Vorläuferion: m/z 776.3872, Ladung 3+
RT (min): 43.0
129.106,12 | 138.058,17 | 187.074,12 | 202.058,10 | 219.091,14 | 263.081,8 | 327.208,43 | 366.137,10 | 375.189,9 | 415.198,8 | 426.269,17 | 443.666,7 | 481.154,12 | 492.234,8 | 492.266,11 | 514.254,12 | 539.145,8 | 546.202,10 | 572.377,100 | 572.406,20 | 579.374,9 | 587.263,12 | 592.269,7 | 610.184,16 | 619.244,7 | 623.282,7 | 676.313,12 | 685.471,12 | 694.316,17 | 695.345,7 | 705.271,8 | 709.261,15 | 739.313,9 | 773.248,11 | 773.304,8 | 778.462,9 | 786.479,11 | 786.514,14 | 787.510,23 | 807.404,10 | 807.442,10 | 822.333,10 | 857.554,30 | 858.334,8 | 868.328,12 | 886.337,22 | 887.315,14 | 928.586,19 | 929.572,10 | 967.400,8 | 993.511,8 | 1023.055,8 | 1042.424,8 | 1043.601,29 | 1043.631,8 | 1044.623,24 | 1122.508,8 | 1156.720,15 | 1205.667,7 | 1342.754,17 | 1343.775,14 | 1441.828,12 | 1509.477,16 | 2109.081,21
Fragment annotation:
572.377	y5
685.471	y6
786.514	y7
857.554	y8
928.586	y9
1043.601	y10
1156.720	y11
1342.754	y13
1441.828	y14
2109.081	y19
481.154	b4
610.184	b5
773.248	b6
886.337	b7
1042.424	b9
709.261	b6-64
822.333	b7-64
868.328	b7-18
967.400	b8-18
858.334	a7
327.208	internal-PTK
426.269	internal-PTKV
539.145	internal-M(+15.99)M(+15.99)DE
1343.775	y13 isotope
Leading candidate: AM(+15.99)M(+15.99)DEYLVGEIDAATIPTKVK
Confidence: high, 90%
Calculated mass: 2326.1436 Da
Intensity explained: 52%
Bonds covered: 14 of 20
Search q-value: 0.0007
Residues whose order the peaks leave open: A1-M2, M3-D4, P17-K21

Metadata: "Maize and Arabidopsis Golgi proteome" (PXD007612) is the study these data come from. The study covers Arabidopsis thaliana and Zea mays. Protease used: trypsin. Instrument: TripleTOF 5600.